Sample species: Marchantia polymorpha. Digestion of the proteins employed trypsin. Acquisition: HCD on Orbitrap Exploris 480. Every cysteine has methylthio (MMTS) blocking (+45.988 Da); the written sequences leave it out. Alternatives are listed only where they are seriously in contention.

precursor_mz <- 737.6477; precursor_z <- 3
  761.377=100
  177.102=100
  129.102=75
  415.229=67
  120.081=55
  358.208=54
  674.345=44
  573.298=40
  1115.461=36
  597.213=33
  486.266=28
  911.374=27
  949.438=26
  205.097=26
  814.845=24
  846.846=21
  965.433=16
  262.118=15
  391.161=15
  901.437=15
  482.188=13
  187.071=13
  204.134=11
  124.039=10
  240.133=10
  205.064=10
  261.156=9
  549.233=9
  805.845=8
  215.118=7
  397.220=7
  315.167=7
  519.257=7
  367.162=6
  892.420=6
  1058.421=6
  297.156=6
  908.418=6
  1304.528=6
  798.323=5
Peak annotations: imm F at 120.081; y1-H2O at 129.102; a2 at 177.102; int(GE) at 187.071; y2 at 204.134; int(M(+15.99)G) at 205.064; b2 at 205.097; y3 at 261.156; b3 at 262.118; int(GEK-H2O) at 297.156; int(GEK) at 315.167; y4 at 358.208; int(PPGD) at 367.162; b4 at 391.161; y5 at 415.229; int(PPGDD) at 482.188; y6 at 486.266; b5 at 519.257; b11-H2O++ at 549.233; y7 at 573.298; int(PPGDDD) at 597.213; y8 at 674.345; y9 at 761.377; y17++ at 798.323; y18-CH4SO++ at 814.845; y18++ at 846.846; y10 at 892.420; y11 at 949.438; b11 at 1115.461
Candidate: GFGEKPPGDDDM(+15.99)GMSTSAGPGGK
Estimated confidence: likely, 65%
Other contenders: GFGEKPPGDDDMGM(+15.99)STSAGPGGK (unlikely, 30%)
From protein: Eukaryotic translation initiation factor 3 subunit G (AXG93_2789s1210, A0A176W9G2); Position in protein: 156-178; Species: Marchantia polymorpha; Measured neutral mass: 2209.921 Da